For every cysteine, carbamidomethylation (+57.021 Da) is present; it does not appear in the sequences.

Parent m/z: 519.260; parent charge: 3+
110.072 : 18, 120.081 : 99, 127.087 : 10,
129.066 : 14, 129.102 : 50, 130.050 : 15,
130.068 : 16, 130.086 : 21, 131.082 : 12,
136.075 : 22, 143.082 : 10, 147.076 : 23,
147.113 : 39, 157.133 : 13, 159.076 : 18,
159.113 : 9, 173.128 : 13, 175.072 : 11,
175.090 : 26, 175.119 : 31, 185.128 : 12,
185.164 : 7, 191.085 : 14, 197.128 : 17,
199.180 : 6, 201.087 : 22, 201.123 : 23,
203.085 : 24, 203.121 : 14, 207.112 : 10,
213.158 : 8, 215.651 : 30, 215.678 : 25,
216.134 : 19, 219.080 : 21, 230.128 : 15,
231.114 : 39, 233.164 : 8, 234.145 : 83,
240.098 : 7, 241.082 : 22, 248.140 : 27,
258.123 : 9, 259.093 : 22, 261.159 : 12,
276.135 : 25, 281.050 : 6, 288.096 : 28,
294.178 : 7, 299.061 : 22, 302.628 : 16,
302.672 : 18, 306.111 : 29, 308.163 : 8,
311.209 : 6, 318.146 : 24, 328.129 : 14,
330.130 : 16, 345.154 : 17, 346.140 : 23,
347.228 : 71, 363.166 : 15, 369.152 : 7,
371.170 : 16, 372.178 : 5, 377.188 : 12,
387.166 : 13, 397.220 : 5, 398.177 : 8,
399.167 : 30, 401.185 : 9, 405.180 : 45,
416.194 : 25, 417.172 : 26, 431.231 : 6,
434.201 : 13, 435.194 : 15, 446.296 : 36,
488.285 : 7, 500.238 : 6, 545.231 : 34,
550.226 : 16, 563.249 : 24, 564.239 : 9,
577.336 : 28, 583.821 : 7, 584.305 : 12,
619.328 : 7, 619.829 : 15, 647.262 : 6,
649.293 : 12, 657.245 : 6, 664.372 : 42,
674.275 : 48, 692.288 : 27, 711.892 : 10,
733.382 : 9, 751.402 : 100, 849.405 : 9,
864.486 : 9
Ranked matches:
1. QFSAEEISSMVLSK (99%)
Elemental formula: C67H110N16O24S; Matched intensity: 64%; Source protein: Heat shock 70 kDa protein 4 (EmuJ_001085400, A0A068YEZ5); Residues: 113-126; Taxon: Echinococcus multilocularis; Residues the ladder does not order: Q1-F2
Ion assignments: 120.08 is Imm-F | 129.10 is y1-H2O | 130.09 is y1-NH3 | 131.08 is internal SA-CO | 147.08 is internal SS-CO | 147.11 is y1 | 159.08 is internal SA | 173.13 is internal IS-CO | 175.07 is internal SS | 185.16 is internal VL-CO | 191.09 is internal SM-CO | 201.09 is internal AE | 201.12 is internal IS | 203.12 is internal MV-CO | 213.16 is internal VL | 216.13 is y2-H2O | 219.08 is internal SM | 231.11 is internal MV | 234.15 is y2 | 241.08 is internal EE-H2O | 248.14 is a2 | 258.12 is b2-H2O | 259.09 is internal EE | 276.14 is b2 | 306.11 is internal SSM | 318.15 is internal SMV | 330.13 is internal AEE | 345.15 is b3-H2O | 346.14 is b3-NH3 | 347.23 is y3 | 363.17 is b3 | 372.18 is internal EEI | 405.18 is internal SSMV | 416.19 is b4-H2O | 417.17 is b4-NH3 | 431.23 is internal SMVL | 434.20 is b4 | 446.30 is y4 | 545.23 is b5-H2O | 563.25 is b5 | 577.34 is y5 | 664.37 is y6 | 674.28 is b6-H2O | 692.29 is b6 | 751.40 is y7 | 864.49 is y8

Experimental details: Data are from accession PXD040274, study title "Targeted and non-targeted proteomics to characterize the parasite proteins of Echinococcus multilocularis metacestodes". The origin of the sample is Echinococcus multilocularis. The study characterises the proteome of in vitro grown Echinococcus multilocularis metacestodes, comparing vesicle tissue, vesicle fluid and conditioned culture medium, plus vesicle fluid from infected mice, and uses targeted proteomics to follow uptake of HA-tagged antigen B subunits. The enzyme used for digestion was trypsin. The experiment used HCD for fragmentation.